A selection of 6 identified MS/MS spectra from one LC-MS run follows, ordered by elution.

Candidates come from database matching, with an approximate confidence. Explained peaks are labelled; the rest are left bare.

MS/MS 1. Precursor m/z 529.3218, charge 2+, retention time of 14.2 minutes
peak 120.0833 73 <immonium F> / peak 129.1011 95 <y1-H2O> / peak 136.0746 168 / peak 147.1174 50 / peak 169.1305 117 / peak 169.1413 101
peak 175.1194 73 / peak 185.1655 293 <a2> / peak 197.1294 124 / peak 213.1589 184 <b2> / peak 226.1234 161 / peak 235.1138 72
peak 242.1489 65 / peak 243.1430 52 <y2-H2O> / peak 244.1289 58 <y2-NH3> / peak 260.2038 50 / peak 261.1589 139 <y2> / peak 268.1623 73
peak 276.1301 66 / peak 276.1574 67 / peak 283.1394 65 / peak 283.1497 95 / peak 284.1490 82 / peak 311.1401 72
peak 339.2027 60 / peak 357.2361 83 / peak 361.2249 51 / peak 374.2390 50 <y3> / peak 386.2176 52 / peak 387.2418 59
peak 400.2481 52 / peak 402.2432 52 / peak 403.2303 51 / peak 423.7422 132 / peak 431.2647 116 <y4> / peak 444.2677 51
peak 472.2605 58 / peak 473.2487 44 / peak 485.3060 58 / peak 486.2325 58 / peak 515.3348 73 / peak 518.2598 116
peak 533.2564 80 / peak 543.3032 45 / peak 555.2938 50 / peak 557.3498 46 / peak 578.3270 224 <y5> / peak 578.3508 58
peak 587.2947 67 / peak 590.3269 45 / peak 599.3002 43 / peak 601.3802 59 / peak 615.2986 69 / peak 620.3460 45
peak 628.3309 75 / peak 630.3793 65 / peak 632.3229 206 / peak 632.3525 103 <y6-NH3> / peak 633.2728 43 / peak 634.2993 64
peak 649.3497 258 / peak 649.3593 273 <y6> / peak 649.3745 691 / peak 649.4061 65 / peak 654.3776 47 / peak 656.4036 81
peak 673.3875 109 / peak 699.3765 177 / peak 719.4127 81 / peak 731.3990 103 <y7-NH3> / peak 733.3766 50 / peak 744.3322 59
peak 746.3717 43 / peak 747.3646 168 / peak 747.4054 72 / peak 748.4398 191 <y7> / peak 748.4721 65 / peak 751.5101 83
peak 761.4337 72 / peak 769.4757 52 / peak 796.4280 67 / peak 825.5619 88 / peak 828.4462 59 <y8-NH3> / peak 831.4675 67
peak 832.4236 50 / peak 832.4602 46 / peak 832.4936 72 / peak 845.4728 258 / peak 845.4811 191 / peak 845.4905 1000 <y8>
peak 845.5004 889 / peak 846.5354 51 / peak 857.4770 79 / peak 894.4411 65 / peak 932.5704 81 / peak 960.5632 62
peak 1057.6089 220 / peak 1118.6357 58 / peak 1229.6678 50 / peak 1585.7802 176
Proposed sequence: VLPVAFGINK
Assignment confidence: 99%
Alternatives: nothing close

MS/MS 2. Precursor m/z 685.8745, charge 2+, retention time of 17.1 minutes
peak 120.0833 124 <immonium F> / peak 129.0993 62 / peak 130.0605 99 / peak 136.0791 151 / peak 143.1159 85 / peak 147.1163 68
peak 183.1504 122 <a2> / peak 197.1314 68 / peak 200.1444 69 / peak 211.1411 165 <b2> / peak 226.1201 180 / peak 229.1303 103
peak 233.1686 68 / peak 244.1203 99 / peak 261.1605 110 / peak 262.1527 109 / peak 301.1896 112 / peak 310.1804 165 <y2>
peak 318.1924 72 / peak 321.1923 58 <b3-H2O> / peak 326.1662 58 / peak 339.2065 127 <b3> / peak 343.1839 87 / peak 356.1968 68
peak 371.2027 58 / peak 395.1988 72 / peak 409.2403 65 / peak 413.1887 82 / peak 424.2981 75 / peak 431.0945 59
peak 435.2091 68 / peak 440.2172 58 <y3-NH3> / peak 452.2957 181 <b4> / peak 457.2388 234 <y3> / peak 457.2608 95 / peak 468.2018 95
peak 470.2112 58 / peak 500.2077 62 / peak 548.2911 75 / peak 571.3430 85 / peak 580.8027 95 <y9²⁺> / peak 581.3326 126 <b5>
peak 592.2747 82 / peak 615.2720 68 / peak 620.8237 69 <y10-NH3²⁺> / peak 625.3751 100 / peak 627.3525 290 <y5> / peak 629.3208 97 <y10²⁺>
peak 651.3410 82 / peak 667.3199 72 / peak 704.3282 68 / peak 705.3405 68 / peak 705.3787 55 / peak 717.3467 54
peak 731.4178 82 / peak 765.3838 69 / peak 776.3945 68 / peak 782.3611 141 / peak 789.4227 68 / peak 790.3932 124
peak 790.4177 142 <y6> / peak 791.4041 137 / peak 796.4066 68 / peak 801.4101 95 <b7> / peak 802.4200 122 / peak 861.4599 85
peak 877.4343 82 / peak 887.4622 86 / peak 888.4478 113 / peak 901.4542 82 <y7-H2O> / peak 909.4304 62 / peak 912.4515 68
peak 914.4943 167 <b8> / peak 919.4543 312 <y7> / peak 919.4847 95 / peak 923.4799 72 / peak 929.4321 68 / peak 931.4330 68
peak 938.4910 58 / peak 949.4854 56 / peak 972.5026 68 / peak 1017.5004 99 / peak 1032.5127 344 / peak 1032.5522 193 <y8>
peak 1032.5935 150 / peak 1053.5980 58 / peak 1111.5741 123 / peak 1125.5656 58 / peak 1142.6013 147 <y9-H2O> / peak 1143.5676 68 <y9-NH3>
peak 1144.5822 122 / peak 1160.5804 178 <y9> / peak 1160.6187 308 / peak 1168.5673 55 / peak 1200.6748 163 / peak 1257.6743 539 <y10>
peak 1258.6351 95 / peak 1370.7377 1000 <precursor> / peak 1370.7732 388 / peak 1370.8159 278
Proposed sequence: LPQLEYGIFYK
Assignment confidence: 99%
Alternatives: nothing close

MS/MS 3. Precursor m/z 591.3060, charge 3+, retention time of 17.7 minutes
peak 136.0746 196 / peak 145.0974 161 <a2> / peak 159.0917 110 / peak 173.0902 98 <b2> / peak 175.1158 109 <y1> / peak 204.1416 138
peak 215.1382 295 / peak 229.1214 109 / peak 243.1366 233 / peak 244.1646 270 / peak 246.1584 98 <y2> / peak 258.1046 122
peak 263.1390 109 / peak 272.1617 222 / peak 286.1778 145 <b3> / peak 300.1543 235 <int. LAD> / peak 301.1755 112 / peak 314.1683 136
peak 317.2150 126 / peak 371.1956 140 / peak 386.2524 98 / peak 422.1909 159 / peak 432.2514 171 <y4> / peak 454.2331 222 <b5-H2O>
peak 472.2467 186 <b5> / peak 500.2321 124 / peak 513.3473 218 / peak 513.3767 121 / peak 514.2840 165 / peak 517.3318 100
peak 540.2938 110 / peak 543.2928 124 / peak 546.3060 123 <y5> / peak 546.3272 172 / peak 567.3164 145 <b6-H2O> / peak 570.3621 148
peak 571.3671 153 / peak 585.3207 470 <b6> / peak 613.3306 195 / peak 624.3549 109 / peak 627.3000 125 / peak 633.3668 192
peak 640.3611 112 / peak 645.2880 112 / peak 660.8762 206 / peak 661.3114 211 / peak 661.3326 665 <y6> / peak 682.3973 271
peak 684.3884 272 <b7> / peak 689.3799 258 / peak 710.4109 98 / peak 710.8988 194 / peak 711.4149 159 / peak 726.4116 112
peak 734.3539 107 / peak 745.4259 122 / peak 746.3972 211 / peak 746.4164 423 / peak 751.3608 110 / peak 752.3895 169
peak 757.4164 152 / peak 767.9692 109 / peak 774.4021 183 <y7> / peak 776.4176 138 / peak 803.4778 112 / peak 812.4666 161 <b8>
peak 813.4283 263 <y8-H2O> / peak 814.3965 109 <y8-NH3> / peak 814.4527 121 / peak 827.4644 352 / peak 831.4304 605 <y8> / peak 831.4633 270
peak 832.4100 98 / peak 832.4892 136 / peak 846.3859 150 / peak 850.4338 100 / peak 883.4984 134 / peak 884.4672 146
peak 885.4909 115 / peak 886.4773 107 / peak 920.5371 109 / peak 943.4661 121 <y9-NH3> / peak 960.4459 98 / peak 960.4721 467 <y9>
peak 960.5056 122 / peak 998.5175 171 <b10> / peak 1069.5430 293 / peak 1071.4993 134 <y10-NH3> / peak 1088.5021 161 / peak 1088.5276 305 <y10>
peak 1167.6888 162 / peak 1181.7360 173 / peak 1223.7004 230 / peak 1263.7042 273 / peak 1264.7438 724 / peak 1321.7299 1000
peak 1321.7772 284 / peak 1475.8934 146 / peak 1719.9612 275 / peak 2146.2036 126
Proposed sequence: TALADIVQEGIDNSVAR
Assignment confidence: 90%
Alternatives: nothing close

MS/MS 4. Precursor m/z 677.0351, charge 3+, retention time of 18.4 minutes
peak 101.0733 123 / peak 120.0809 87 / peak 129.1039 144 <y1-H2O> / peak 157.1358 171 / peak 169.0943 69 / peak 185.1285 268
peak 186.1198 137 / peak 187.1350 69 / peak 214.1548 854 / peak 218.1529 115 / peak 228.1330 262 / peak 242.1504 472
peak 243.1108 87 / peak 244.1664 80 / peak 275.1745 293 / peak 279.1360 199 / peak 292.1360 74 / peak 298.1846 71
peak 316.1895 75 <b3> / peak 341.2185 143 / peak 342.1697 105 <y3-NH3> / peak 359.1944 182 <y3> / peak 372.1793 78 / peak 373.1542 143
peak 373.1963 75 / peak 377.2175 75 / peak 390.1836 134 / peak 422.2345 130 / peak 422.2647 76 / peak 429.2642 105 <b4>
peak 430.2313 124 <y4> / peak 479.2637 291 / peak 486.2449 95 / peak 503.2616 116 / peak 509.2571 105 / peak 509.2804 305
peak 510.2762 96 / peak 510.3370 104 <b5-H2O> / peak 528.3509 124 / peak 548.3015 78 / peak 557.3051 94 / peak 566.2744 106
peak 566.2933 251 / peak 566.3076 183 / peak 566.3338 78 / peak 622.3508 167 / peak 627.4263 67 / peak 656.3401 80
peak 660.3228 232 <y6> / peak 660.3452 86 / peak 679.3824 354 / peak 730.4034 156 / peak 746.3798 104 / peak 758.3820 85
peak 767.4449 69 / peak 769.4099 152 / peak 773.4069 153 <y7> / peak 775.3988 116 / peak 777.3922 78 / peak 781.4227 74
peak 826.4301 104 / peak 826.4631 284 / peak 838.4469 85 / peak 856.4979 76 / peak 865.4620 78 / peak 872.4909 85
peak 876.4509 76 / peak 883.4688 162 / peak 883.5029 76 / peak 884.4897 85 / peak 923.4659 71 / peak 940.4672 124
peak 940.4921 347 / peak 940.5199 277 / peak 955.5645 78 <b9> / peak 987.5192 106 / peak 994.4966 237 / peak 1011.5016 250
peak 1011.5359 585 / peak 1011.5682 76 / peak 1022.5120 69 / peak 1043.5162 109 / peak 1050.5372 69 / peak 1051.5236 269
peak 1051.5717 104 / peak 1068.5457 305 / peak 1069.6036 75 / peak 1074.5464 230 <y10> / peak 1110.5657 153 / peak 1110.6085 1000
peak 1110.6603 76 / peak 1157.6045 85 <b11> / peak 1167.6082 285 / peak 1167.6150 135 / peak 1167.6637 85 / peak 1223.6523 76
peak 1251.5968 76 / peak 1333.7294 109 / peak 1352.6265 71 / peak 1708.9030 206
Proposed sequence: TTLLVVDNVSDVLTEAPDK
Assignment confidence: 90%
Alternatives: nothing close

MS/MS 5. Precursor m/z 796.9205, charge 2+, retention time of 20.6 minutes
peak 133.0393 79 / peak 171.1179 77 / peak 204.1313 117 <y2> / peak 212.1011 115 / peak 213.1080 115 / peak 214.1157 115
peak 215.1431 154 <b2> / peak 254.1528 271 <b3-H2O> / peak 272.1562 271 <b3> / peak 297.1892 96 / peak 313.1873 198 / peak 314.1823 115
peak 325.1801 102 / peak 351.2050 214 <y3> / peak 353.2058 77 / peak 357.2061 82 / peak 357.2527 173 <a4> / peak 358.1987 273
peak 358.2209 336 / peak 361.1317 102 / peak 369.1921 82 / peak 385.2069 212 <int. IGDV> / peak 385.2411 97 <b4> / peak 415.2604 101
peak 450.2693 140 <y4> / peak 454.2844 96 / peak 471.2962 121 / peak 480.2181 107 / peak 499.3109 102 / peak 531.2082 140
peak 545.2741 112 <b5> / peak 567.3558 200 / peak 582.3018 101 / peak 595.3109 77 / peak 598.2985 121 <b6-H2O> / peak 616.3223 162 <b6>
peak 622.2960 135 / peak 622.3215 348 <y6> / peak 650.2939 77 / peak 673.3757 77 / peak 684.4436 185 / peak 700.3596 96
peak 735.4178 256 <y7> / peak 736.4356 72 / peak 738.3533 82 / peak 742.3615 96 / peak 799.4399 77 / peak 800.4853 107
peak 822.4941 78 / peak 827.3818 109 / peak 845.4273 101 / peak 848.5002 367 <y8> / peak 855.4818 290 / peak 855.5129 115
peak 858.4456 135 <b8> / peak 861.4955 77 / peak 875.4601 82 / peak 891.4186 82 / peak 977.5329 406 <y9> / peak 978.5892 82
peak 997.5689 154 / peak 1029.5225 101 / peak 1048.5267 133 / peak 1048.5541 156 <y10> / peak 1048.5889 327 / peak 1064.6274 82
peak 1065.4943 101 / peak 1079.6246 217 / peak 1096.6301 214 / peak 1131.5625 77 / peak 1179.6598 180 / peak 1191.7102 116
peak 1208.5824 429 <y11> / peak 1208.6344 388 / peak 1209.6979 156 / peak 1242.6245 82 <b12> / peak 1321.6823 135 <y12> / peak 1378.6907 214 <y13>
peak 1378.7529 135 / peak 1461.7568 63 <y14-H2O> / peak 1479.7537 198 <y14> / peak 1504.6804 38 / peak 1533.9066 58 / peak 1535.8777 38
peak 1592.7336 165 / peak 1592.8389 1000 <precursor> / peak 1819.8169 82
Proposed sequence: LTGLC(cam)AEIIGDVFGK
Assignment confidence: 99%
Alternatives: nothing close

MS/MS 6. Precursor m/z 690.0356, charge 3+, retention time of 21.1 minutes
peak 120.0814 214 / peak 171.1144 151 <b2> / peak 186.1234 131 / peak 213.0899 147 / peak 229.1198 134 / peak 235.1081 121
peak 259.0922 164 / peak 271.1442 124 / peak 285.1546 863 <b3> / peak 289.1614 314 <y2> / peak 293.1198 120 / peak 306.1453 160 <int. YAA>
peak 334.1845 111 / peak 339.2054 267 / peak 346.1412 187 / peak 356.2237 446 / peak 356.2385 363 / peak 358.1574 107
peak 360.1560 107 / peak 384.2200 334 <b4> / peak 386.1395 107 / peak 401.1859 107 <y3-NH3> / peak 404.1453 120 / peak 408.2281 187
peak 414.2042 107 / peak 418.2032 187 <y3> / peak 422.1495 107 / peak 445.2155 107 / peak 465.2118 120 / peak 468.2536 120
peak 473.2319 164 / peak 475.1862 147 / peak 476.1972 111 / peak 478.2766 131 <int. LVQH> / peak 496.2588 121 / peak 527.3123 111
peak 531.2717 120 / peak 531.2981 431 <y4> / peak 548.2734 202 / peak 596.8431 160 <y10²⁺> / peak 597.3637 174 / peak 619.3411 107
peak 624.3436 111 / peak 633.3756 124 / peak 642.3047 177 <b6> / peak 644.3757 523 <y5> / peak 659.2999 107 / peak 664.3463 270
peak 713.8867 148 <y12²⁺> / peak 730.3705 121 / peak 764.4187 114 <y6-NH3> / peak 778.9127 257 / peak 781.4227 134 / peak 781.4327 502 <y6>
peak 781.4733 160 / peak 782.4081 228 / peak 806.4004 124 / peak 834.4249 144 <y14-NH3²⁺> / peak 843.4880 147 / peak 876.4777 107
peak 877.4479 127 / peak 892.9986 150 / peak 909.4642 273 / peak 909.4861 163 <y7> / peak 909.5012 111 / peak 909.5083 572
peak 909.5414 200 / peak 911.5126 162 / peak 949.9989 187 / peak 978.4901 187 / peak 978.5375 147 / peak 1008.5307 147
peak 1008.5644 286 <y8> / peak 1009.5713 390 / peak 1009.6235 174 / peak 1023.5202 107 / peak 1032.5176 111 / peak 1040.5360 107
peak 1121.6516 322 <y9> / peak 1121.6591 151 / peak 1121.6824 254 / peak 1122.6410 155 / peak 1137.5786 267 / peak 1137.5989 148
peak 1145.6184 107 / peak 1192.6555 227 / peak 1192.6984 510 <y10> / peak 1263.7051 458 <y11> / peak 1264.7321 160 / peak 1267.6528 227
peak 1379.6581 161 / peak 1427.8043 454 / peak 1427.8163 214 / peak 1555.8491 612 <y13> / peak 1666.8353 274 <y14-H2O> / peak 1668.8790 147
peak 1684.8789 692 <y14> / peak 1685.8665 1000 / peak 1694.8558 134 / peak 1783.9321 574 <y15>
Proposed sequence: LGNVEEYAALVQHIIENR
Assignment confidence: 99%
Alternatives: nothing close

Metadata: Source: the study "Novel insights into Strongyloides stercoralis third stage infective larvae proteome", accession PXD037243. The sample under study is from Strongyloides stercoralis. The study characterises the proteome of Strongyloides stercoralis infective third-stage larvae (iL3) cultured from the stool of an infected person. Identified proteins were annotated by GO and InterPro terms and screened for low homology and predicted B-cell epitopes to propose serodiagnostic candidates. There is no comparison between conditions. 10,000 iL3 lysed in RapiGest/TEAB with sonication; reduced (TCEP), alkylated (iodoacetamide), trypsin-digested, C18 cleanup. Micro-LC (Halo C18) and nano-LC (PepMap C18) with TripleTOF 5600+ DDA; searched with ProteinPilot/Mascot against S. stercoralis UniProt. Sample details: material: infective third-stage larvae (iL3); time: 3 days agar plate culture; extract: RapiGest SF in TEAB lysate, tryptic digest. The proteins had been digested by trypsin. The instrument used was TripleTOF 5600.